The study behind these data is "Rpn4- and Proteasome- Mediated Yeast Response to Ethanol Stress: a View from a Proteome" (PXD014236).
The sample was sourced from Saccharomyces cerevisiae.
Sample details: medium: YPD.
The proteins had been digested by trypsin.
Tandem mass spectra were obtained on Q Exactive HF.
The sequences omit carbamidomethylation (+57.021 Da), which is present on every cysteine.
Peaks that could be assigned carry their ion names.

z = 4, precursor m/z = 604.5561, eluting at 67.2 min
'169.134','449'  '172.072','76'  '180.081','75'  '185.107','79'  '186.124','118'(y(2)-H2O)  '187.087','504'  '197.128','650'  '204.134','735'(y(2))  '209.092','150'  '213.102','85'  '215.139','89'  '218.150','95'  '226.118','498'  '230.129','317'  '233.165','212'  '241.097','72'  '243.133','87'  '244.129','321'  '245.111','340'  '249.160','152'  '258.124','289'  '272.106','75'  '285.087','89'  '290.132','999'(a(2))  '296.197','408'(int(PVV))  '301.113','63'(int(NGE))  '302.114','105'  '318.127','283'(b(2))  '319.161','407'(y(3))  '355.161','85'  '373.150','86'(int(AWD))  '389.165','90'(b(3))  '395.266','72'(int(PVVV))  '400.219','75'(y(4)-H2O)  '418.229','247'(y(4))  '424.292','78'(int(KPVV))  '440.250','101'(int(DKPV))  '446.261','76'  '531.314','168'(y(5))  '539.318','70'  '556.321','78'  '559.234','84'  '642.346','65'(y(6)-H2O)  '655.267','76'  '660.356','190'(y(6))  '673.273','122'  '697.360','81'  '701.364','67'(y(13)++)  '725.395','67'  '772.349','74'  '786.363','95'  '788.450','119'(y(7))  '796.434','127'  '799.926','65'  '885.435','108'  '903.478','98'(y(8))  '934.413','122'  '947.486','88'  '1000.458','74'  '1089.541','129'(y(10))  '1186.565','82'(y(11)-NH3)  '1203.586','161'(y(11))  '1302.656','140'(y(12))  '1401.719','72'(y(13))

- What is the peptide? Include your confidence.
  1. MWAWDKPVVVNGEDKEIVDGK [very strong]

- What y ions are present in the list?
  y2, y3, y4, y5, y6, y7, y8, y10, y11, y12 and y13.

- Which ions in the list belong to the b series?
  b2 and b3.

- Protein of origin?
  Elongation factor 1-gamma 2 (TEF4, P36008), residues 389 to 409.

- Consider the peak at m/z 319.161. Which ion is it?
  mz=319.161; ion=y(3); description=the last 3 residues (DGK), charge 1+